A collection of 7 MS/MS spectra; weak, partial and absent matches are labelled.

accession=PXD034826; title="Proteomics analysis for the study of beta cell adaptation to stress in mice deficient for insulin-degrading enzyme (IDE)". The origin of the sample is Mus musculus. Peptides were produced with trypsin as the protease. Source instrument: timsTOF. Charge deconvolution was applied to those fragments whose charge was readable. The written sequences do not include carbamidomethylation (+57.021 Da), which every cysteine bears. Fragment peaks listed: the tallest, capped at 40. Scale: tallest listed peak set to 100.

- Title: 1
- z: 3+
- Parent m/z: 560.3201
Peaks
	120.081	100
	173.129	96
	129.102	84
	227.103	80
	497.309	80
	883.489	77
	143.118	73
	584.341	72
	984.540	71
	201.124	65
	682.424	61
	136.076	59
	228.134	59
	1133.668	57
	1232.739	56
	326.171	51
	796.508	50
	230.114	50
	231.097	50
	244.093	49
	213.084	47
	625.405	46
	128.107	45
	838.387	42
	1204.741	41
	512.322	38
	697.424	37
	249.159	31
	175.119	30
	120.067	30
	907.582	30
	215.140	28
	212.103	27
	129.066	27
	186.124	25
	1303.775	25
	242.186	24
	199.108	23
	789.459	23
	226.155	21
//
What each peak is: 120.067 y(1) | 230.114 y(2)-H2O | 231.097 y(2)-NH3 | 326.171 int. PEV | 512.322 b(4) | 625.405 b(5) | 682.424 b(6) | 907.582 b(8) | 1133.668 b(10) | 1204.741 a(11) | 1232.739 b(11) | 1303.775 b(12)
Matches:
1. RLLELGPKPEVAQQT (confidence 0.99)
Modifications: none
Explained intensity: 27%
Bond coverage: 8 of 14

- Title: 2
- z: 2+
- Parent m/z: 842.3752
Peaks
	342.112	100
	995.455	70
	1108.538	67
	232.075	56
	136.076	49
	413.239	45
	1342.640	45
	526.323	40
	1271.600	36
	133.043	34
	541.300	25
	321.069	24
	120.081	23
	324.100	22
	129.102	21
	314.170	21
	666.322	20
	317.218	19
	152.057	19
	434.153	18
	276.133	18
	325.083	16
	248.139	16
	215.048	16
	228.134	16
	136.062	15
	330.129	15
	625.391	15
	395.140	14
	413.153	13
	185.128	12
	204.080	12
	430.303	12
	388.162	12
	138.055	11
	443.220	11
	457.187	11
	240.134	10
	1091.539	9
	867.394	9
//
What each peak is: 133.043 C(cam) immonium | 136.076 Y immonium | 204.080 int. AC-CO | 232.075 int. AC | 324.100 y(2)-H2O | 342.112 y(2) | 395.140 y(3)-H2O | 413.153 y(3) | 666.322 b(6) | 867.394 b(8) | 995.455 b(9) | 1108.538 b(10) | 1271.600 b(11) | 1342.640 b(12)
Matches:
1. KDHADVSNQLYACY (confidence 0.90)
Modifications: only the fixed ones
Explained intensity: 54%
Bond coverage: 6 of 13

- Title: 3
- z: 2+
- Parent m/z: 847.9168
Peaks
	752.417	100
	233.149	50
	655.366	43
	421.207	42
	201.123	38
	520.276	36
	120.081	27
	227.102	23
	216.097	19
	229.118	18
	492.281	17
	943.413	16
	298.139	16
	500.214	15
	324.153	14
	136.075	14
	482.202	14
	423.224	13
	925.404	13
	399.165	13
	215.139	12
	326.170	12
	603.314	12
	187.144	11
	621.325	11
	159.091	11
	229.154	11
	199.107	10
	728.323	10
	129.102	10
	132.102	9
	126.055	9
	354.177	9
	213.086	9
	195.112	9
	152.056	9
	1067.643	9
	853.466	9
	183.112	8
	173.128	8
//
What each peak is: 132.102 y(1) | 159.091 W immonium | 195.112 int. PP | 199.107 int. TP | 201.123 a(2) | 213.086 int. PD | 215.139 y(2)-H2O | 216.097 int. SQ | 227.102 int. PE | 229.118 b(2) | 233.149 y(2) | 298.139 b(3)-H2O | 324.153 int. PPE | 326.170 int. PEV | 399.165 int. PDW | 421.207 int. PPPE | 423.224 int. PPEV | 500.214 int. PDWT | 520.276 int. PPPEV | 621.325 int. PPPEVT | 655.366 y(6) | 752.417 y(7) | 853.466 y(8) | 925.404 b(8)-H2O | 943.413 b(8)
Matches:
1. EVSQPDWTPPPEVTL (confidence 0.90)
Modifications: none
Explained intensity: 76%
Bond coverage: 6 of 14

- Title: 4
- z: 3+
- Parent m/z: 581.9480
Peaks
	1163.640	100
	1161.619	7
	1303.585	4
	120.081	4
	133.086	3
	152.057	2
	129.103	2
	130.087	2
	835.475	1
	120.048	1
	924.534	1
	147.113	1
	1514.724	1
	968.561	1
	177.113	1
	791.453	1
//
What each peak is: 120.081 F immonium | 129.103 y(1)-H2O | 130.087 y(1)-NH3 | 147.113 y(1) | 1303.585 b(11) | 1514.724 y(12)-H2O
Matches:
1. NPELQNLLLDDFFK with a calcium ion in place of two protons (+37.947 Da) (unlocalised) (confidence 0.40)
2. another sequence or form (confidence 0.60)

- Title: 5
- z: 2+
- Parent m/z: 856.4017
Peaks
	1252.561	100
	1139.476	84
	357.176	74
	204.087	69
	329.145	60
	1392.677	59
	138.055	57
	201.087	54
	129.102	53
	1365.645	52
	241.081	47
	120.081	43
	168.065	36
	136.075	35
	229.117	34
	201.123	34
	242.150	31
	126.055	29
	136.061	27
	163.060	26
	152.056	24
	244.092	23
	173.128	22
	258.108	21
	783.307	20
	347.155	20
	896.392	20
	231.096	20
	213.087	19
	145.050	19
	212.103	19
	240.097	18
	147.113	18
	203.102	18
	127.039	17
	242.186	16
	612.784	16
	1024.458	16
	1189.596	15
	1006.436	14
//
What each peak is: 201.087 y(2)-H2O | 201.123 a(2) | 229.117 b(2) | 329.145 y(3)-H2O | 347.155 y(3) | 357.176 b(3) | 1139.476 b(9) | 1252.561 b(10) | 1365.645 b(11)
Matches:
1. IDQLECDHQLIQEA (confidence 0.85)
2. another sequence or form (confidence 0.15)
Modifications: only the fixed ones
Explained intensity: 37%
Bond coverage: 5 of 13

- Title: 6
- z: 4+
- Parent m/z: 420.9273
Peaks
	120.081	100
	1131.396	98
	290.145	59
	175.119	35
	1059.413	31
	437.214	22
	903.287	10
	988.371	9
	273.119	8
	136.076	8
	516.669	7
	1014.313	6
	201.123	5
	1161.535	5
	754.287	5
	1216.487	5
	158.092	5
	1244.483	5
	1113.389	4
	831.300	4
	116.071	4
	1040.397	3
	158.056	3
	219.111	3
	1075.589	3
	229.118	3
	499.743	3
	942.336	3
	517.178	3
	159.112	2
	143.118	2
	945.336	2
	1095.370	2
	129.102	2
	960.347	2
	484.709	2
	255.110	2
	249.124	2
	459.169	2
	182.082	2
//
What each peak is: 120.081 F immonium | 158.092 y(1)-NH3 | 175.119 y(1) | 201.123 a(2) | 219.111 y(3)++ | 229.118 b(2) | 273.119 y(2)-NH3 | 290.145 y(2) | 437.214 y(3) | 945.336 b(7) | 1113.389 b(9)-H2O | 1131.396 b(9) | 1216.487 a(10) | 1244.483 b(10)
Matches:
1. VEFEELCADLFDR plus a calcium ion in place of two protons (+37.947 Da), site not determined (confidence 0.90)

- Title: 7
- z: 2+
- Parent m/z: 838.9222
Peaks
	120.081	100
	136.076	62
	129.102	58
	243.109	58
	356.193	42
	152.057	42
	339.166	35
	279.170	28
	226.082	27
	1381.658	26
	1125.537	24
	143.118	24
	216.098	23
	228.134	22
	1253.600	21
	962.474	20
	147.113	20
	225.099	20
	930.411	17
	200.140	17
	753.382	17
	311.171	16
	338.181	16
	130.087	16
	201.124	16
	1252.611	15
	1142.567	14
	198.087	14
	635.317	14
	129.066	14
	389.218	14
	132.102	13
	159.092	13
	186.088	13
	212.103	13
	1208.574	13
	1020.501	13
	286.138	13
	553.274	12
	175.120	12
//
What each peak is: 120.081 F immonium | 132.102 y(1) | 136.076 Y immonium | 198.087 int. SQ-H2O | 200.140 int. NL-CO | 201.124 int. LS | 216.098 int. SQ | 225.099 b(2)-H2O | 226.082 b(2)-NH3 | 228.134 int. NL | 243.109 b(2) | 279.170 y(2) | 338.181 b(3)-H2O | 339.166 b(3)-NH3 | 356.193 b(3) | 389.218 y(3)-H2O | 753.382 b(7)-H2O | 962.474 b(9)-NH3 | 1125.537 b(10)-NH3 | 1142.567 b(10) | 1208.574 y(10) | 1252.611 b(11)-H2O | 1253.600 b(11)-NH3 | 1381.658 b(12)-NH3
Matches:
1. QNLLSQSHAYQQFL (confidence 0.90)
Modifications: none
Explained intensity: 68%
Bond coverage: 6 of 13